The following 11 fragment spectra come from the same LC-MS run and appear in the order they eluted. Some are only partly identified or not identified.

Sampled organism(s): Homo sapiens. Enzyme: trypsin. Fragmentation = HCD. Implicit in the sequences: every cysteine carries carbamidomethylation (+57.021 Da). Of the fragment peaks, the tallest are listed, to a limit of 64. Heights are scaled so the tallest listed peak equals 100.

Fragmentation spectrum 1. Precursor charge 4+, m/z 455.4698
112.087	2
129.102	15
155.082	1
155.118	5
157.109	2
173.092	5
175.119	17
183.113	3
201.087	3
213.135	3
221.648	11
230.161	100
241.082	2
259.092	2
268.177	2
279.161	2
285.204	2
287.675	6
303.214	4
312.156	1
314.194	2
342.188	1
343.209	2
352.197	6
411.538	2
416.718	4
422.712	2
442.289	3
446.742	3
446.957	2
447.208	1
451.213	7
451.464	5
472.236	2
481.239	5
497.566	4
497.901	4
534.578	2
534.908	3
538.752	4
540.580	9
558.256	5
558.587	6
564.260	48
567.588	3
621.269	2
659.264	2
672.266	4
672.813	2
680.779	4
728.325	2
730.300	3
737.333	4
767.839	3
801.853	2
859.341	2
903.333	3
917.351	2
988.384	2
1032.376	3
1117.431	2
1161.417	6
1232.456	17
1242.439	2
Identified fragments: 230.161 (y3(2+)); 564.260 (y13(3+)); 175.119 (y1); 221.648 (y3-NH3(2+)); 540.580 (y12(3+)); 451.213 (p-NH3(4+)); 287.675 (y4(2+)); 352.197 (y5(2+)); 451.464 (p-NH3(4+) isotope); 173.092 (int(AE-CO)); 481.239 (y7(2+)); 416.718 (y6(2+)); 680.779 (b11(2+)); 497.901 (y11(3+) isotope); 737.333 (y11-NH3(2+)); 497.566 (y11(3+)); 538.752 (y8(2+)); 672.266 (b11-NH3(2+)); 201.087 (int(AE)); 183.113 (b2-NH3); 442.289 (y3-NH3); 241.082 (int(EE-H2O)); 314.194 (y2-NH3); 259.092 (int(EE)); 285.204 (int(KR)); 112.087 (Imm-R-NH3); 472.236 (y7-H2O(2+)); 801.853 (y12-NH3(2+)); 279.161 (y4-NH3(2+)); 672.813 (y10-NH3(2+)); 411.538 (y9(3+)); 157.109 (y1-H2O); 312.156 (b3-NH3)
Best candidate: KAEEERDEEEDKRR, secure, 99%
Species: Homo sapiens

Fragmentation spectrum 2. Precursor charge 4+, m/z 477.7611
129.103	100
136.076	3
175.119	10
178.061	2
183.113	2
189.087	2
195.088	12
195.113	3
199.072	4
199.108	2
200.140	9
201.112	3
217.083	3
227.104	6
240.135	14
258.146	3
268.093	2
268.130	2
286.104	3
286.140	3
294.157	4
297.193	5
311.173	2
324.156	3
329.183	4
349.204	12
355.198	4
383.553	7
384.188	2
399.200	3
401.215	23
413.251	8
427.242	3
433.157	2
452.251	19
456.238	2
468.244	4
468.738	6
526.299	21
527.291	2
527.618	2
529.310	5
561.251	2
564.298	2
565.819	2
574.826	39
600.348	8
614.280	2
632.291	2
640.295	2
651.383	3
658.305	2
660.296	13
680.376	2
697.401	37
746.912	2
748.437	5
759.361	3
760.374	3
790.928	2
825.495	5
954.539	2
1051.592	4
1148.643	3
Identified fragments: 574.826 (y10(2+)); 697.401 (y6); 401.215 (y3); 526.299 (y9(2+)); 452.251 (int(EKPP)); 240.135 (int(KE-H2O)); 349.204 (y6(2+)); 175.119 (y1); 200.140 (b2); 600.348 (y5); 413.251 (y7(2+)); 383.553 (y10(3+)); 227.104 (int(PE)); 825.495 (y7); 297.193 (int(KPA)); 529.310 (y4); 1051.592 (y9); 329.183 (b3); 355.198 (int(EKP)); 199.072 (int(ES-H2O)); 195.113 (int(PP)); 217.083 (int(ES)); 651.383 (int(PEKPAK)); 1148.643 (y10); 324.156 (int(PPE)); 201.112 (y3(2+)); 258.146 (int(KE)); 183.113 (b2-NH3); 189.087 (int(ES-CO)); 954.539 (y8); 632.291 (b6); 199.108 (int(PE-CO)); 433.157 (int(ESSE)); 527.291 (y14(3+)); 384.188 (y3-NH3); 565.819 (y10-H2O(2+)); 680.376 (y6-NH3); 746.912 (y13(2+)); 614.280 (b6-H2O); 311.173 (b3-H2O)
Best candidate: AKESSEKPPEKPAKPER, secure, 99%
Species: Homo sapiens

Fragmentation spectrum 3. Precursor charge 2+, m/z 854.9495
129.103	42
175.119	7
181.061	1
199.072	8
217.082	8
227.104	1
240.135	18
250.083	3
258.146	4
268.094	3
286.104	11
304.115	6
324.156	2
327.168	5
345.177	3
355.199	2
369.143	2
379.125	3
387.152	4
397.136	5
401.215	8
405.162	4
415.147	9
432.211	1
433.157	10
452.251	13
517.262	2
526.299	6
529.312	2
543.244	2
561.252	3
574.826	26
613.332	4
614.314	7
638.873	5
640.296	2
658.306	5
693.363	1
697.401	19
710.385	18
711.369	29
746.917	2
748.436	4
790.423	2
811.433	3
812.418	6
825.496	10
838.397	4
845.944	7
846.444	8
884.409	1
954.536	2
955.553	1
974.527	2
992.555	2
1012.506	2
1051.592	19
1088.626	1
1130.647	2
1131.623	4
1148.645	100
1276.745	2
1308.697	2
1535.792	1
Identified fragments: 1148.645 (y10); 574.826 (y10(2+)); 1051.592 (y9); 697.401 (y6); 240.135 (int(EK-H2O)); 452.251 (int(EKPP)); 286.104 (b3-H2O); 825.496 (y7); 433.157 (b4); 415.147 (b4-H2O); 401.215 (y3); 199.072 (b2-H2O); 846.444 (p-NH3(2+)); 217.082 (b2); 845.944 (p-H2O(2+)); 175.119 (y1); 526.299 (y9(2+)); 304.115 (b3); 638.873 (y11(2+)); 658.306 (b6); 327.168 (int(SEK-H2O)); 1131.623 (y10-NH3); 405.162 (a4); 258.146 (int(EK)); 561.252 (b5); 345.177 (int(SEK)); 324.156 (int(PPE)); 640.296 (b6-H2O); 1276.745 (y11); 790.423 (y14(2+)); 954.536 (y8); 355.199 (int(EKP)); 746.917 (y13(2+)); 543.244 (b5-H2O); 1012.506 (b9); 529.312 (y4); 884.409 (b8); 227.104 (int(PE)); 432.211 (int(SSEK))
Best candidate: ESSEKPPEKPAKPER, secure, 99%
Species: Homo sapiens

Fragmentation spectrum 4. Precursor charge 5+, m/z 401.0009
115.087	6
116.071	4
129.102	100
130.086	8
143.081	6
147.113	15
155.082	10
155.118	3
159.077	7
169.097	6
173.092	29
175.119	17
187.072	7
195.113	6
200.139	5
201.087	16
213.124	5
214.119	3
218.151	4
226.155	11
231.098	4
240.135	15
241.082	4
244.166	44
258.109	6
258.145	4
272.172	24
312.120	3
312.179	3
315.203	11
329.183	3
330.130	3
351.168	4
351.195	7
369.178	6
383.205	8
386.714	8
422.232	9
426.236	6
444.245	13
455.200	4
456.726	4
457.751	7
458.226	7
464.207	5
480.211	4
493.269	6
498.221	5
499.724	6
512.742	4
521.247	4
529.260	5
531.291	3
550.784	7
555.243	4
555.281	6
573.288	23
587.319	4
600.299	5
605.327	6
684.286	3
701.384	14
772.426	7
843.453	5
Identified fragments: 129.102 (y1-H2O); 244.166 (y2); 173.092 (a2); 573.288 (y5); 201.087 (b2); 147.113 (y1); 701.384 (y6); 444.245 (y4); 315.203 (y3); 226.155 (y2-H2O); 422.232 (y8(2+)); 130.086 (y1-NH3); 386.714 (y7(2+)); 351.195 (y6(2+)); 159.077 (int(EG-CO)); 550.784 (y11(2+)); 187.072 (int(EG)); 457.751 (y9(2+)); 772.426 (y7); 458.226 (b4); 493.269 (y10(2+)); 258.109 (int(DAA)); 499.724 (b9-H2O(2+)); 115.087 (int(AA-CO)); 555.281 (y5-H2O); 169.097 (int(AP)); 143.081 (int(AA)); 426.236 (y4-H2O); 843.453 (y8); 200.139 (int(AK)); 258.145 (y7(3+)); 329.183 (y10(3+)); 214.119 (int(AAA)); 330.130 (b3); 312.120 (b3-H2O)
Best candidate: AEEKEGEKDAAAAKEEAPK, secure, 99%
Species: Homo sapiens

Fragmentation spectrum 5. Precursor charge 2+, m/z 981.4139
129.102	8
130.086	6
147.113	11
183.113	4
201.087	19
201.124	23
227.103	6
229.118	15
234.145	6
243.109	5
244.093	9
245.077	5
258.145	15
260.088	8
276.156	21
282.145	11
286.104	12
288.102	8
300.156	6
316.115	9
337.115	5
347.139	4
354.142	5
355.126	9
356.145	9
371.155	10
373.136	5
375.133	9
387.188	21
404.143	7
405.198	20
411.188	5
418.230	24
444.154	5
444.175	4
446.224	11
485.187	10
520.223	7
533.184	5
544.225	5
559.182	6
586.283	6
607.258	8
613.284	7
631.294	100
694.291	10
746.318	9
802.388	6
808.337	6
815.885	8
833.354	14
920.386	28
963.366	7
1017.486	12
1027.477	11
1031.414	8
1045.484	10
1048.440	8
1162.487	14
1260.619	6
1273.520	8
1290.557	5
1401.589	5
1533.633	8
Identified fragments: 631.294 (y5); 920.386 (y8); 201.124 (a2); 387.188 (y3-H2O); 276.156 (y2); 405.198 (y3); 201.087 (int(AE)); 229.118 (b2); 258.145 (y2-H2O); 833.354 (y7); 1162.487 (y10); 282.145 (b3-H2O); 147.113 (y1); 485.187 (int(PEEE)); 316.115 (int(AEN(+0.98))); 356.145 (int(PEE)); 355.126 (int(EN(+0.98)Q-H2O)); 746.318 (y6); 244.093 (int(N(+0.98)Q)); 129.102 (y1-H2O); 1031.414 (y9-NH3); 1273.520 (y11-NH3); 1533.633 (y13); 1048.440 (y9); 613.284 (y5-H2O); 300.156 (b3); 130.086 (y1-NH3); 227.103 (int(PE)); 411.188 (b4-H2O); 1401.589 (y12-NH3); 1290.557 (y11); 245.077 (int(EN(+0.98))); 373.136 (int(EN(+0.98)Q)); 544.225 (b5); 243.109 (int(QN)); 444.175 (int(AEN(+0.98)Q))
Best candidate: EVAEN(+0.98)QQNQSSDPEEEK, probable, 95%
Species: Homo sapiens

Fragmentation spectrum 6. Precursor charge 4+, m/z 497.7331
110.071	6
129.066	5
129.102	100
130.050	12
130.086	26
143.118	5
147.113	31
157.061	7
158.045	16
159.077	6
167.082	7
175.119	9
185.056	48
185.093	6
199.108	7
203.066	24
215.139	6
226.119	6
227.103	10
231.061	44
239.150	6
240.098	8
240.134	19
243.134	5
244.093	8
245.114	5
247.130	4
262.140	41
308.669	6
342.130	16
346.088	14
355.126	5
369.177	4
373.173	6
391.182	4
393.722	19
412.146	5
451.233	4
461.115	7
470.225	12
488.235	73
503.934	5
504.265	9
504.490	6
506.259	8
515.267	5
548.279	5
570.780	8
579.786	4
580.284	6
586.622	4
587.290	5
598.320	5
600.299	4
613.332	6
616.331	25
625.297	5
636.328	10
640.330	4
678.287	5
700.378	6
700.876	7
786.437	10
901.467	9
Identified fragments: 129.102 (y1-H2O); 488.235 (y4); 231.061 (b2); 262.140 (y2); 147.113 (y1); 130.086 (y1-NH3); 616.331 (y5); 203.066 (a2); 393.722 (y7(2+)); 342.130 (int(PED)); 346.088 (b3); 470.225 (y4-H2O); 636.328 (y11(2+)); 786.437 (y7); 227.103 (int(PE)); 901.467 (y8); 570.780 (y10-H2O(2+)); 244.093 (int(DQ)); 506.259 (y9-H2O(2+)); 700.876 (y12(2+) isotope); 461.115 (b4); 199.108 (int(PE-CO)); 373.173 (y3-H2O); 700.378 (y12(2+)); 215.139 (int(IE-CO)); 308.669 (y5(2+)); 598.320 (y5-H2O); 245.114 (y2-NH3); 515.267 (y9(2+)); 678.287 (b12-NH3(2+)); 243.134 (int(IE)); 548.279 (y14(3+)); 586.622 (y15(3+)); 451.233 (y8(2+)); 579.786 (y10(2+)); 391.182 (y3)
Best candidate: N(+0.98)DDDQKIEQDGIKPEDK, secure, 99%
Species: Homo sapiens

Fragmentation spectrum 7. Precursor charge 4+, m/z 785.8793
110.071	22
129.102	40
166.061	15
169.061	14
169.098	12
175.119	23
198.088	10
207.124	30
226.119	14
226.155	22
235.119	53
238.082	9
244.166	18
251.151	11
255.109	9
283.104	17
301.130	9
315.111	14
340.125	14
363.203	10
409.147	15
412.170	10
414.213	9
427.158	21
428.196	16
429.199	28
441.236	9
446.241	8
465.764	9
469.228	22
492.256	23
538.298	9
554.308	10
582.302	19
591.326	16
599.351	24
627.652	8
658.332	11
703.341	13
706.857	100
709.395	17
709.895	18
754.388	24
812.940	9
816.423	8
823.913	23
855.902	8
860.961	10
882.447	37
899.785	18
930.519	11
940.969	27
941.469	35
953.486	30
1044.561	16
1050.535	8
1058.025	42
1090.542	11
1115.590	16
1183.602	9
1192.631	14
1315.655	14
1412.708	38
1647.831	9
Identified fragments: 706.857 (y12(2+)); 235.119 (int(PH)); 1058.025 (y18(2+)); 1412.708 (y12); 882.447 (y7); 941.469 (y16(2+) isotope); 207.124 (int(PH-CO)); 953.486 (y8); 940.969 (y16(2+)); 754.388 (y6); 823.913 (y14(2+)); 175.119 (y1); 492.256 (y4); 110.071 (Imm-H); 469.228 (int(PHPH)); 427.158 (b6-H2O); 582.302 (int(PAYHL)); 283.104 (b4-H2O); 591.326 (y5); 226.119 (int(PQ)); 340.125 (b5-H2O); 169.061 (b2-H2O); 1315.655 (y11); 703.341 (int(PHPHPH)); 169.098 (int(PA)); 1090.542 (y9); 658.332 (y11(2+)); 251.151 (int(HL)); 414.213 (int(YHL)); 301.130 (int(YH)); 855.902 (b17-H2O(2+)); 627.652 (y16(3+))
Best candidate: EGGGGSPAYHLPHPHPHPPQHAQYVGPYR, probable, 90%
Species: Homo sapiens

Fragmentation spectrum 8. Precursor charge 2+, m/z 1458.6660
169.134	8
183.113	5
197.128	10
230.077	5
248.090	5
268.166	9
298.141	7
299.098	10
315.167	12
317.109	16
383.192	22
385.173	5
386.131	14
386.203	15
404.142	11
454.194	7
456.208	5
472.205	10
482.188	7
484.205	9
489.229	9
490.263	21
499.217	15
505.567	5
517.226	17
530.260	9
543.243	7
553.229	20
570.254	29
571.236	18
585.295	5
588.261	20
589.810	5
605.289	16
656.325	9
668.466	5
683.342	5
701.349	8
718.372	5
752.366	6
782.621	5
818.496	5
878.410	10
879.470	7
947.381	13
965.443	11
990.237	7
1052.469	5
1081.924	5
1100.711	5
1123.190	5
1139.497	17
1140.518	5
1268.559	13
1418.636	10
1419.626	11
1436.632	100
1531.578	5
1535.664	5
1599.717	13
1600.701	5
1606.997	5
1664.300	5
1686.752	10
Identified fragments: 1436.632 (y14); 383.192 (int(PVAD)); 490.263 (y5); 588.261 (y6-NH3); 1139.497 (y11); 517.226 (b5); 317.109 (int(SDN)); 605.289 (y6); 499.217 (b5-H2O); 386.203 (int(NSLA)); 1599.717 (y15); 1268.559 (y12); 315.167 (int(NSL)); 404.142 (int(SDNS)); 1419.626 (y14-NH3); 965.443 (y9); 1418.636 (y14-H2O); 197.128 (int(PV)); 472.205 (int(PAESS)); 299.098 (int(SDN-H2O)); 878.410 (y8); 1686.752 (y16); 489.229 (a5); 268.166 (int(APV)); 530.260 (int(PVADF)); 701.349 (b7); 169.134 (int(PV-CO)); 879.470 (b9-H2O); 298.141 (b3-H2O); 718.372 (y7); 683.342 (b7-H2O); 1052.469 (y10); 230.077 (int(DN)); 183.113 (b2-H2O); 385.173 (int(PAES))
Best candidate: ISDNSLAPVADFSYPAESSSCLDNSAAK, probable, 90%
Species: Homo sapiens

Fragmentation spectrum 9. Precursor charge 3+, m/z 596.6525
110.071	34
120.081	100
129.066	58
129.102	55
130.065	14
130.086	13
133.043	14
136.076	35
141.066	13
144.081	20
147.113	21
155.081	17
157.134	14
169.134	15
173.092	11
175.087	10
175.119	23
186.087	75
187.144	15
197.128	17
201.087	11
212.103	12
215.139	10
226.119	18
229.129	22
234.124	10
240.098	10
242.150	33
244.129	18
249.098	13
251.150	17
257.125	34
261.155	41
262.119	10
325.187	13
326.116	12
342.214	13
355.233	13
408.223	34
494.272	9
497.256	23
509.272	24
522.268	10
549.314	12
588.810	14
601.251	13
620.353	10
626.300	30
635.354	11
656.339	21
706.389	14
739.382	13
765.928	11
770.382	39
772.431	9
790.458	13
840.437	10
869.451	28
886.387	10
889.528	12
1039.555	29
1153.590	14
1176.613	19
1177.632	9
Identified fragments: 120.081 (Imm-F); 186.087 (b3); 129.066 (b2); 129.102 (y1-H2O); 261.155 (y2); 770.382 (y6); 257.125 (b4); 110.071 (Imm-H); 408.223 (y3); 242.150 (int(GAL)); 1039.555 (y9); 869.451 (y7); 509.272 (y4); 229.129 (a4); 147.113 (y1); 656.339 (y5); 1176.613 (y10); 244.129 (y2-NH3); 588.810 (y10(2+)); 355.233 (int(GALL)); 130.086 (y1-NH3); 234.124 (int(NF-CO)); 262.119 (int(NF))
Best candidate: GAGALLQ(+0.98)HGLVNFTFNK, favoured, 75%; alternatively GAGALLQHGLVNFTFNK at M+1, outside chance, 25%
Species: Homo sapiens

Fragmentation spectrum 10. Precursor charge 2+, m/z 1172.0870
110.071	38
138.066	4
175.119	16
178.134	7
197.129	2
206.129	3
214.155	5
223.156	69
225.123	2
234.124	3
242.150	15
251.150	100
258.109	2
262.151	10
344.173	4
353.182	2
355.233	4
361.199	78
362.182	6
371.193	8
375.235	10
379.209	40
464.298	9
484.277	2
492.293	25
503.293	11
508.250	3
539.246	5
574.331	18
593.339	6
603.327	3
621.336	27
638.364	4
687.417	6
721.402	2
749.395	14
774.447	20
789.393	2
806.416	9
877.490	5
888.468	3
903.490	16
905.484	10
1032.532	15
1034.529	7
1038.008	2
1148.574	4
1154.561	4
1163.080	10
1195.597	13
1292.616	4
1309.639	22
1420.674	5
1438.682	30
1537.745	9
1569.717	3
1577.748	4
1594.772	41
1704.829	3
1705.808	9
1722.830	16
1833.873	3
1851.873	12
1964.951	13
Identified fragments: 251.150 (b2); 361.199 (b3-H2O); 223.156 (a2); 1594.772 (y14); 379.209 (b3); 110.071 (Imm-H); 1438.682 (y12); 621.336 (b5); 492.293 (b4); 1309.639 (y11); 774.447 (y7); 574.331 (y5); 1722.830 (y15); 175.119 (y1); 903.490 (y8); 242.150 (int(LQ)); 1032.532 (y9); 749.395 (b6); 1195.597 (y10); 1964.951 (y17); 1851.873 (y16); 503.293 (y4); 905.484 (b8); 375.235 (y3); 262.151 (y2); 1163.080 (p-H2O(2+)); 806.416 (b7); 1537.745 (y13); 1705.808 (y15-NH3); 464.298 (a4); 371.193 (int(QLE)); 1034.529 (b9); 593.339 (a5); 362.182 (b3-NH3); 687.417 (y6); 214.155 (int(LQ-CO)); 877.490 (a8); 1420.674 (y12-H2O); 1577.748 (y14-NH3); 1292.616 (y11-NH3); 1148.574 (b10); 355.233 (int(LQL)); 1833.873 (y16-H2O); 1704.829 (y15-H2O); 1569.717 (b13); 603.327 (b5-H2O); 1038.008 (y18-H2O(2+)); 353.182 (int(QLE-H2O)); 258.109 (int(EQ)); 789.393 (b7-NH3); 484.277 (int(LQLE)); 721.402 (a6)
Best candidate: HLQLEQGVENYEESIAQLSR, secure, 99%
Species: Homo sapiens

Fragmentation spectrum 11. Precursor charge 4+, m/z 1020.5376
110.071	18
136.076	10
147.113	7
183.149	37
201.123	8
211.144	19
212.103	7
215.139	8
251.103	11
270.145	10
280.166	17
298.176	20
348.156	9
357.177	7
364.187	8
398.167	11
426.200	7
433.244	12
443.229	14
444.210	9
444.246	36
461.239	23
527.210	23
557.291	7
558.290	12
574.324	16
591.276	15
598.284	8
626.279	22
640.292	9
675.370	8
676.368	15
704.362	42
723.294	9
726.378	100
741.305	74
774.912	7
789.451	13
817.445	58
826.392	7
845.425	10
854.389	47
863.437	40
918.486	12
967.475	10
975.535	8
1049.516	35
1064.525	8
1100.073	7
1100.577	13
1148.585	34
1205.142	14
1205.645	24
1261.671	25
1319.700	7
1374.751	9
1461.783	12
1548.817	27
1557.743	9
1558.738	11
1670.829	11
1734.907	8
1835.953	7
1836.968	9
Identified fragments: 726.378 (y7); 817.445 (b7); 704.362 (b6); 863.437 (y8); 183.149 (int(LP-CO)); 444.246 (y4); 1049.516 (y9); 1148.585 (y10); 1548.817 (y14); 1261.671 (y11); 1205.645 (y22(2+) isotope); 527.210 (int(PN(+0.98)GQE)); 461.239 (int(AEFI)); 626.279 (int(PN(+0.98)GQEV)); 298.176 (int(PIS)); 211.144 (int(LP)); 110.071 (Imm-H); 280.166 (int(PIS-H2O)); 574.324 (int(PISYL)); 591.276 (b5); 676.368 (a6); 1205.142 (y22(2+)); 789.451 (a7); 1100.577 (y20(2+) isotope); 918.486 (y17(2+)); 1461.783 (y13); 558.290 (y5); 398.167 (int(PN(+0.98)GQ)); 1558.738 (b14 isotope); 1670.829 (b15); 251.103 (int(SY)); 845.425 (y8-H2O); 136.076 (Imm-Y); 1557.743 (b14); 348.156 (int(AEF)); 444.210 (b4); 1836.968 (y17 isotope); 1374.751 (y12); 201.123 (int(IS)); 364.187 (int(ISY)); 675.370 (int(PISYLT)); 1734.907 (y16); 215.139 (int(LT)); 1100.073 (y20(2+)); 212.103 (int(NP)); 147.113 (y1); 426.200 (b4-H2O); 357.177 (int(QEV)); 774.912 (y14(2+)); 1835.953 (y17)
Best candidate: DKAEFILPN(+0.98)GQEVDLPISYLTSVSSLIVWHPANPAEK, uncertain, 45%; alternatively DKAEFILPNGQEVDLPISYLTSVSSLIVWHPANPAEK at M+1, outside chance, 35%; alternatively DKAEFILPNGQ(+0.98)EVDLPISYLTSVSSLIVWHPANPAEK, outside chance, 5%
Species: Homo sapiens